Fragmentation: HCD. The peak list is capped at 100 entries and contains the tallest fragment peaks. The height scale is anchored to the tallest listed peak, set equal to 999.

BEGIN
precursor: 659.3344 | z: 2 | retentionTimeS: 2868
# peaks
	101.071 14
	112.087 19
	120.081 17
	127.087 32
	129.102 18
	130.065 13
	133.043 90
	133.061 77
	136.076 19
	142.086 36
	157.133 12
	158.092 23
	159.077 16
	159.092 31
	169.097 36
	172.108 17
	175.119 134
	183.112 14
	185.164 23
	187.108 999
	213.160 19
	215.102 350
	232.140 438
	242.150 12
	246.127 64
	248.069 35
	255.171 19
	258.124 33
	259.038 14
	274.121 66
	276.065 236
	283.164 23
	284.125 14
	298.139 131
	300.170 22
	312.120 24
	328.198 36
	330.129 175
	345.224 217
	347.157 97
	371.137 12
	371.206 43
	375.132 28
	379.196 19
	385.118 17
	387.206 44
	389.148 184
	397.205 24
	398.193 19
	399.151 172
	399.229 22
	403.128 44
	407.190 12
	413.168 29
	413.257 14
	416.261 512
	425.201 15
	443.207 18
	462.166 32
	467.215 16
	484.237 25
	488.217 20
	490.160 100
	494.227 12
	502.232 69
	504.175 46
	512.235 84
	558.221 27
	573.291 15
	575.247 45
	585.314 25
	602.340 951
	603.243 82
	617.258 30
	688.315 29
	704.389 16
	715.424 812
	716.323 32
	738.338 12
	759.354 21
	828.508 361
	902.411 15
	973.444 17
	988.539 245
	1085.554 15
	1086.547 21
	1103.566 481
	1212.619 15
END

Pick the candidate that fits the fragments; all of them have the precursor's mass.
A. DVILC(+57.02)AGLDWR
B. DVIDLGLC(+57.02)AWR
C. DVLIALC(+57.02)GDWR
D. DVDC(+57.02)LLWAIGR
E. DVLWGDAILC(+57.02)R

DVDC(+57.02)LLWAIGR, listed as D.

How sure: 99%
Explained peaks: 112.09 [imm. R-NH3]; 133.04 [imm. C(cam)]; 158.09 [y1-NH3]; 159.09 [imm. W]; 175.12 [y1]; 187.11 [a2]; 215.10 [b2]; 232.14 [y2]; 242.15 [internal AIG]; 246.13 [internal C(+57.02)L-CO]; 248.07 [internal DC(+57.02)-CO]; 258.12 [internal WA]; 274.12 [internal C(+57.02)L]; 276.07 [internal DC(+57.02)]; 300.17 [internal LW]; 312.12 [b3-H2O]; 328.20 [y3-NH3]; 330.13 [b3]; 345.22 [y3]; 371.21 [internal LWA]; 375.13 [internal VDC(+57.02)]; 387.21 [internal C(+57.02)LL]; 389.15 [internal DC(+57.02)L]; 413.26 [internal LLW]; 416.26 [y4]; 462.17 [a4]; 488.22 [internal VDC(+57.02)L]; 490.16 [b4]; 502.23 [internal DC(+57.02)LL]; 575.25 [a5]; 585.31 [y5-NH3]; 602.34 [y5]; 603.24 [b5]; 715.42 [y6]; 716.32 [b6]; 828.51 [y7]; 902.41 [b7]; 973.44 [b8]; 988.54 [y8]; 1085.55 [y9-H2O]; 1103.57 [y9]